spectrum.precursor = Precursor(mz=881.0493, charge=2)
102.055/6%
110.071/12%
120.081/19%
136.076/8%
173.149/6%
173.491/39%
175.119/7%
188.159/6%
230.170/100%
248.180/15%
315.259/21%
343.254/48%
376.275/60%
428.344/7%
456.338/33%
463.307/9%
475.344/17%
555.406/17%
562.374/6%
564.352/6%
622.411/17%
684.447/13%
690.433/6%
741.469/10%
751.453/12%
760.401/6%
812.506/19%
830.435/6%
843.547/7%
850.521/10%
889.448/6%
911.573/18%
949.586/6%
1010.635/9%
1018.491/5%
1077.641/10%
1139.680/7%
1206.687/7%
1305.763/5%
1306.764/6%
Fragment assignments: 376.275 [y1], 475.344 [y2], 622.411 [y3], 751.453 [y4], 850.521 [y5], 949.586 [y6], 1077.641 [y8], 1206.687 [y9], 1305.763 [y10], 343.254 [b1], 456.338 [b2], 555.406 [b3], 684.447 [b4], 741.469 [b5], 812.506 [b6], 911.573 [b7], 1010.635 [b8], 1139.680 [b9], 315.259 [a1], 428.344 [a2], 102.055 [immonium E], 120.081 [immonium F], 230.170 [cleaved tag], 1306.764 [y10 13C]
Likeliest peptide: (tmt)-LIVEGAVVEFVK(tmt)
P(correct): 99%
PTMs: a TMT 6/10/11-plex tag on the N-terminus and a TMT 6/10/11-plex tag on K12; Theoretical neutral mass: 1760.0854 Da; Precursor mass error: -0.7 ppm; Observed mass: 1760.084 Da

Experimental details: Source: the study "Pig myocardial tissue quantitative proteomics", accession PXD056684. The sample comes from Sus scrofa domesticus. Conditions of this sample: strain: Large White; material: myocardial tissue. Cleaved with trypsin. Spectra were acquired by HCD fragmentation; the instrument was Orbitrap Fusion.